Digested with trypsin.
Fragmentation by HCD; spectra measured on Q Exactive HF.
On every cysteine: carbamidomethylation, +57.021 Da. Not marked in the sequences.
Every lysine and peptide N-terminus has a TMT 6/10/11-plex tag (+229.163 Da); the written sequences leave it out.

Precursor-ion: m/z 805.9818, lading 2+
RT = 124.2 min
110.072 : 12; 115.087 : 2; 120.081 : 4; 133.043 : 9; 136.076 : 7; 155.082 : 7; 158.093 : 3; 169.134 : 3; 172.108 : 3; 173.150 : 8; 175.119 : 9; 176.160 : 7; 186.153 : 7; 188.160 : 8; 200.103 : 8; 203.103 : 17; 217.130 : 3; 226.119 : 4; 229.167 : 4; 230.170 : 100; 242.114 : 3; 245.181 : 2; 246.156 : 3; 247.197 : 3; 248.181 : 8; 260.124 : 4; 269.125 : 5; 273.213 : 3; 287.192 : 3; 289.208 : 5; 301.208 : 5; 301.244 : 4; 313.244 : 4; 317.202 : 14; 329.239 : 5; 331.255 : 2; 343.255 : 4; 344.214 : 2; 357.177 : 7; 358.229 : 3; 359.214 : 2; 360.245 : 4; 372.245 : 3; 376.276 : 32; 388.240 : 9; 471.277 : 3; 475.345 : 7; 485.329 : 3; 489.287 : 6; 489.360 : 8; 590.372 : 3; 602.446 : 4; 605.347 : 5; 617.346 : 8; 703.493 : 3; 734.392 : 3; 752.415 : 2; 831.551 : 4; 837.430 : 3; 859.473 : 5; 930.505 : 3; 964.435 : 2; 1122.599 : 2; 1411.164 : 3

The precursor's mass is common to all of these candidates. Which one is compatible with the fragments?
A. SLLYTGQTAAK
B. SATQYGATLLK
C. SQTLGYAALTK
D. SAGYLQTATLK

SATQYGATLLK (B). In terms of matched b and y ions, the counts are 2 for A, 11 for B, 2 for C and 5 for D.

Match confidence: 99%
Annotation: 376.276: y1+, 489.360: y2+, 602.446: y3+, 703.493: y4+, 831.551: y6+, 317.202: b1+, 388.240: b2+, 489.287: b3+, 617.346: b4+, 837.430: b6+, 1122.599: b9+, 471.277: b3-H2O+, 289.208: a1+, 360.245: a2+, 136.076: immonium Y, 230.170: tag ion